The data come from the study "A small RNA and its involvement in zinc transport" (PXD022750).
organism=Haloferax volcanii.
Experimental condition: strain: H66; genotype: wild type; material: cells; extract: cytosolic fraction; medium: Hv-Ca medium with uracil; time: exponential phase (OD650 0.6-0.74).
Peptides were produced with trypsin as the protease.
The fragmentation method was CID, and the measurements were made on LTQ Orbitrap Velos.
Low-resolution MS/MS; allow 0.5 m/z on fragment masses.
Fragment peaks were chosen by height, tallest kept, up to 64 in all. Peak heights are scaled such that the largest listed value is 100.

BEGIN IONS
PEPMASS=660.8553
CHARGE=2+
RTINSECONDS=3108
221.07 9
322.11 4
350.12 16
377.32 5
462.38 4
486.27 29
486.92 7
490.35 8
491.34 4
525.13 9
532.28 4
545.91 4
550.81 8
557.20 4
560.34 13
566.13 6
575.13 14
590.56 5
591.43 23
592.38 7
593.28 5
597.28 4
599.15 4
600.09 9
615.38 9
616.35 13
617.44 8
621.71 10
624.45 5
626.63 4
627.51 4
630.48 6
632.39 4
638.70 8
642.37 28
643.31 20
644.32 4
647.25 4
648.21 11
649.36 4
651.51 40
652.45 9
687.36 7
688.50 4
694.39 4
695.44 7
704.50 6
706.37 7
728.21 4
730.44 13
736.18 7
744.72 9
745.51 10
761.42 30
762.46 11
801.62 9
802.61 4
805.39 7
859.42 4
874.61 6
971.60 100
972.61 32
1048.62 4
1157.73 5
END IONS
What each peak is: 462.38 is y4, 591.43 is y5, 704.50 is y6, 761.42 is y7, 874.61 is y8, 971.60 is y9, 486.27 is y9^2+, 550.81 is y10^2+, 1157.73 is y11, 221.07 is b2, 350.12 is b3, 560.34 is b5, 730.44 is b7, 859.42 is b8, 687.36 is y6-NH3, 322.11 is a3, 532.28 is a5, 651.51 is p-H2O^2+, 592.38 is y5 isotope, 688.50 is y6-NH3 isotope, 762.46 is y7 isotope, 972.61 is y9 isotope
Possible identities: {"YGEPIGIETLTK": "confident"}
Elemental formula: C60H97N13O20; Monoisotopic mass: 1319.6973 Da; Bonds covered: 8 of 11; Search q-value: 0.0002; Protein: Proteasome subunit alpha 1 (psmA1, Q9V2V6); Protein positions: 105-116; Precursor neutral mass: 1319.696 Da; Order taken from the database: T9-K12